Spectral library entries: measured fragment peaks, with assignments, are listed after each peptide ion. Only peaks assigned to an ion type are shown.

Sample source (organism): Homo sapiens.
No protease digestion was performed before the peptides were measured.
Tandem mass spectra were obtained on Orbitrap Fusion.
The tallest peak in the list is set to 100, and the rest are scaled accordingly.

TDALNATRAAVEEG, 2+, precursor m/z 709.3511
102.055 : 5 (imm(E)) / 187.071 : 21 (y2-H2O) / 201.123 : 5 (internal VE-CO) / 205.081 : 4 (y2) / 217.082 : 31 (b2)
229.118 : 4 (internal VE) / 288.119 : 46 (b3) / 316.113 : 6 (y3-H2O) / 422.221 : 4 (b8++) / 731.366 : 7 (y7)
832.417 : 32 (y8) / 843.429 : 6 (b8) / 903.451 : 40 (y9) / 914.471 : 11 (b9) / 957.508 : 21 (a10)
968.484 : 7 (b10-NH3) / 985.505 : 45 (b10) / 1017.496 : 100 (y10) / 1056.581 : 22 (a11) / 1084.573 : 44 (b11)
1130.575 : 21 (y11) / 1201.619 : 9 (y12) / 1213.622 : 43 (b12)
Probability: 99%

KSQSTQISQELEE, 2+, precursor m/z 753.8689
101.070 : 3 (imm(Q)) / 102.054 : 9 (imm(E)) / 130.050 : 4 (y1-H2O) / 148.060 : 9 (y1) / 215.139 : 9 (internal EL-CO)
216.098 : 14 (internal SQ) / 243.134 : 22 (internal EL) / 258.108 : 8 (internal QE) / 259.092 : 51 (y2-H2O) / 277.103 : 12 (y2)
344.193 : 3 (b3) / 345.140 : 21 (internal SQE) / 372.176 : 4 (y3-H2O) / 390.185 : 3 (y3) / 458.224 : 9 (internal ISQE)
532.273 : 5 (b5) / 643.300 : 3 (b6-NH3) / 660.332 : 27 (b6) / 745.423 : 5 (a7) / 756.390 : 3 (b7-NH3)
773.414 : 73 (b7) / 842.433 : 10 (b8-H2O) / 860.445 : 28 (b8) / 970.489 : 5 (b9-H2O) / 988.506 : 22 (b9)
1099.541 : 4 (b10-H2O) / 1100.524 : 17 (b10-NH3) / 1117.547 : 100 (b10) / 1230.624 : 17 (b11)
Probability: 99%